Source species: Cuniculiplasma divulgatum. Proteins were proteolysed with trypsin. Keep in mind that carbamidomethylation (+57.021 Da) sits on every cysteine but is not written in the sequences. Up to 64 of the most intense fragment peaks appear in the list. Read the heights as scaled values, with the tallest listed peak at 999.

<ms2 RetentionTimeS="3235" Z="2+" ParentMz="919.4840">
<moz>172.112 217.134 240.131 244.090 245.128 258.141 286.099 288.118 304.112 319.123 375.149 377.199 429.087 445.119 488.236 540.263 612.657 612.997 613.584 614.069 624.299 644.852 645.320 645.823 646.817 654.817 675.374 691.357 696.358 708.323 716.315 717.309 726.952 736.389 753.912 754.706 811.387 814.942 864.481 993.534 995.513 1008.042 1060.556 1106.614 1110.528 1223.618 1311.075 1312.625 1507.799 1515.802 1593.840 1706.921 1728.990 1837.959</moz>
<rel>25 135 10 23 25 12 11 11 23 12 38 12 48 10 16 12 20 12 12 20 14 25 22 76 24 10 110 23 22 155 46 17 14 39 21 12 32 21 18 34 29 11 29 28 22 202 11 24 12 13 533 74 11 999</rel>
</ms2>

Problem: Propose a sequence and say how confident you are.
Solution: MISTDALIEKPVYTEK
Certainty: 0.99

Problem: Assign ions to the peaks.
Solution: prec = 1837.959, y14 = 1593.840, a2 = 217.134, y15 = 1706.921, y6 = 736.389, STDA internal = 375.149, y8 = 993.534, y9 = 1106.614, b2 = 245.128, STD internal = 304.112, y13(2+) = 753.912, y7 = 864.481, y4 = 540.263, y2-H2O = 258.141, y3 = 377.199, TDA internal = 288.118

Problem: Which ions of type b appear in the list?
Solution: b2.

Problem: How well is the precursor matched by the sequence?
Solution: Taking 919.4844 as the calculated m/z, the error equals -0.5 ppm.

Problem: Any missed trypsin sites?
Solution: There are none.

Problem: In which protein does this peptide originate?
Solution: PRC-barrel domain protein (CPM_0865, A0A1N5UBV0), residues 1 to 16.